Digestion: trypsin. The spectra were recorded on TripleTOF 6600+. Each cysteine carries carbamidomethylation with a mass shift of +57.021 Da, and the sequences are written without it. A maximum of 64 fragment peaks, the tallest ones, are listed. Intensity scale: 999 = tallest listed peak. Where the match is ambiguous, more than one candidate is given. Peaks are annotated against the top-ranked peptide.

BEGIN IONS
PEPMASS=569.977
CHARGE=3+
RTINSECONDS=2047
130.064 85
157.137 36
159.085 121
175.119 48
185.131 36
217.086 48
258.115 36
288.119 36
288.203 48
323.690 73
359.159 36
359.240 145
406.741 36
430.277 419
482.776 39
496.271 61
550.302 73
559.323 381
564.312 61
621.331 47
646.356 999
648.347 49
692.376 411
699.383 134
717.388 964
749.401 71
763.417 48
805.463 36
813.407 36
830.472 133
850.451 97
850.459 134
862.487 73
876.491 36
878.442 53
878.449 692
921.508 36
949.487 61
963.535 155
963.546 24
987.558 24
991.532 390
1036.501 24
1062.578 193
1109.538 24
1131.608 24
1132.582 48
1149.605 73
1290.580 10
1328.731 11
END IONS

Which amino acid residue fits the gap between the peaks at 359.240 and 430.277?
The difference is 71.037, which corresponds to alanine (A), residue mass 71.037.

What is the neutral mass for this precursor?
That works out to 1706.909 Da: (m/z − 1.00728) × 3.

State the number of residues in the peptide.
Its length is 16 residues.

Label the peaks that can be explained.
y1: 175.119
int(ASE): 288.119
y2: 288.203
int(ASEA): 359.159
y3: 359.240
y8-H2O++: 406.741
y4: 430.277
b9++: 496.271
b5: 550.302
y5: 559.323
b6: 621.331
y6: 646.356
y12++: 648.347
b7: 692.376
y7-H2O: 699.383
y7: 717.388
y8: 830.472
a8: 850.459
b8: 878.449
a9: 963.546
b9: 991.532
b10: 1062.578
b11-H2O: 1131.608
b11: 1149.605

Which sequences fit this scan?
ADLLHAAWLASEAAIR
Confidence in the match: confident

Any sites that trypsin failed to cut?
None were missed.

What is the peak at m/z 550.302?
It is b5 at m/z 550.302: the first 5 residues (ADLLH), charge 1+.

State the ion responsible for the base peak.
m/z 646.356 is identified as y6, representing the last 6 residues (SEAAIR), charge 1+.